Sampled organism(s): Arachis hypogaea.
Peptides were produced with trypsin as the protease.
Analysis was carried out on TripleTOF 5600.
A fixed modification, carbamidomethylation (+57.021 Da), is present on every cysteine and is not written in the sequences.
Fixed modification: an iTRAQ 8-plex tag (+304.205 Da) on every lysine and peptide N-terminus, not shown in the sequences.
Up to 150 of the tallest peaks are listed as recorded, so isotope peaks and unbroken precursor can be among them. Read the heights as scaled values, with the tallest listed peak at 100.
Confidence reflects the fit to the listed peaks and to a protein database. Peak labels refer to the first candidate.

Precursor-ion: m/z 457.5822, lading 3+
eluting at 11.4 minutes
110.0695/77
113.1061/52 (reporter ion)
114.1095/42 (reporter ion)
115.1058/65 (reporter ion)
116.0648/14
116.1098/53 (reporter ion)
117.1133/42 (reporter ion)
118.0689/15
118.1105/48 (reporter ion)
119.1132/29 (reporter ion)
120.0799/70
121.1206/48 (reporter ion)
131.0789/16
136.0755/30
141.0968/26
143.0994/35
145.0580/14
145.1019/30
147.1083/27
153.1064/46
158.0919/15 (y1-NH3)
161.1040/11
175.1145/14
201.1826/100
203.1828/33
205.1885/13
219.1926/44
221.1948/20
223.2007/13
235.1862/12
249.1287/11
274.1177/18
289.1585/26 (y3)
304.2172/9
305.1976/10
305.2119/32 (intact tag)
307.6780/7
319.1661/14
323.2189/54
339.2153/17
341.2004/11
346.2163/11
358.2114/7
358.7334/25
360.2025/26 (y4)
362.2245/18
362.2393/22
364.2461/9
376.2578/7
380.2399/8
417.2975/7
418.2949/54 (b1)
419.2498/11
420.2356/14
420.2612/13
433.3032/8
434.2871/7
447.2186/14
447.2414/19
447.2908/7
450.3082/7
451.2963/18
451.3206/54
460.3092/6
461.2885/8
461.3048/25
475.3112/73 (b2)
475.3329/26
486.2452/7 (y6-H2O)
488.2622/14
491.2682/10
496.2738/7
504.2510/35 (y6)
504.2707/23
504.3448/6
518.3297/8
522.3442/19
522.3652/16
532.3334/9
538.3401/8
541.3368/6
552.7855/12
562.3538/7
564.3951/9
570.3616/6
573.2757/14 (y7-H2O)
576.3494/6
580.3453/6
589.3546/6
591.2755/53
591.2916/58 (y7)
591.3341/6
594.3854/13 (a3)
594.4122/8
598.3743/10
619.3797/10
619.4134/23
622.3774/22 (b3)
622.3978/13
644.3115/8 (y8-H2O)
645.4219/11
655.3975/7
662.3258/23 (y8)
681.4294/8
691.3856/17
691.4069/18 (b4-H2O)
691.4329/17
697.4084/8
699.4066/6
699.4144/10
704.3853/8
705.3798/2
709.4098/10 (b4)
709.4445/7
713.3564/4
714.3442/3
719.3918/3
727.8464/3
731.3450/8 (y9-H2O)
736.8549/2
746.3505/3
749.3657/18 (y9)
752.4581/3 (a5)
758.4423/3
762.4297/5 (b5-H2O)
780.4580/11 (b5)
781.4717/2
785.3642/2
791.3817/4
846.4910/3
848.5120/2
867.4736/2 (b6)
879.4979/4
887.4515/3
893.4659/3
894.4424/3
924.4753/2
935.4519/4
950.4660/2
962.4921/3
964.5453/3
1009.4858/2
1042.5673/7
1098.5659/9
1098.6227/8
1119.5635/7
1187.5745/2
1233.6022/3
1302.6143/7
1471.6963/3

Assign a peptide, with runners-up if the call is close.
* LGFSASGSAGGR	99%

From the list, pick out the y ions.
y3, y4, y6, y7, y8 and y9.

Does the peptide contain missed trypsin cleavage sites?
None present.